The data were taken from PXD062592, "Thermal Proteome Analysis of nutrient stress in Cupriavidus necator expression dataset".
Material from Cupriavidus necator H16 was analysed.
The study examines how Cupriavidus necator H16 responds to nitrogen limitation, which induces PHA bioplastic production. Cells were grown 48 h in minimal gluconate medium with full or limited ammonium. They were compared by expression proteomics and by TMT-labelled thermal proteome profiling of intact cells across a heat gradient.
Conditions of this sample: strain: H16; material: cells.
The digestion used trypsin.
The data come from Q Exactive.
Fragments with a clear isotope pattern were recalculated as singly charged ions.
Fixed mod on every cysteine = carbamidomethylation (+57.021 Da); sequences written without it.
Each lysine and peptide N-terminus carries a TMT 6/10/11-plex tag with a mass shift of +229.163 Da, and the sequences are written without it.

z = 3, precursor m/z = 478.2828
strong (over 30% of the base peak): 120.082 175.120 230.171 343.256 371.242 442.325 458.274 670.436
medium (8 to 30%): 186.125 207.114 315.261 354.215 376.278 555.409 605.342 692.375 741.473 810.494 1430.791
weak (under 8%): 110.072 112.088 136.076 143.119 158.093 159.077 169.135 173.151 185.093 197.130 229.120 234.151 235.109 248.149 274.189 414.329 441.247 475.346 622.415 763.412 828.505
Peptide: IVLDASFSPVR - firm
Modifications: only the fixed ones
Calculated monoisotopic mass: 1431.8289 Da
Error: -1.6 ppm
Bond coverage: 10 of 10
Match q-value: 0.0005
Protein: DNA-directed RNA polymerase subunit alpha (rpoA, Q0K645)
Taxon: Cupriavidus necator
Measured neutral mass: 1431.827 Da
Order not fixed by the main ion series: none
Fragment annotation: {"112.088": "imm(R-NH3)", "120.082": "imm(F)", "158.093": "y1-NH3", "159.077": "int. AS", "169.135": "int. PV-CO", "175.120": "y1", "185.093": "int. SP", "186.125": "y3²⁺", "197.130": "int. PV", "207.114": "int. SF-CO", "229.120": "int. LD", "230.171": "intact tag", "235.109": "int. SF", "274.189": "y2", "315.261": "a1", "343.256": "b1", "354.215": "y3-NH3", "371.242": "y3", "414.329": "a2", "441.247": "y4-NH3", "442.325": "b2", "458.274": "y4", "555.409": "b3", "605.342": "y5", "670.436": "b4", "692.375": "y6", "741.473": "b5", "763.412": "y7", "810.494": "b6-H2O", "828.505": "b6"}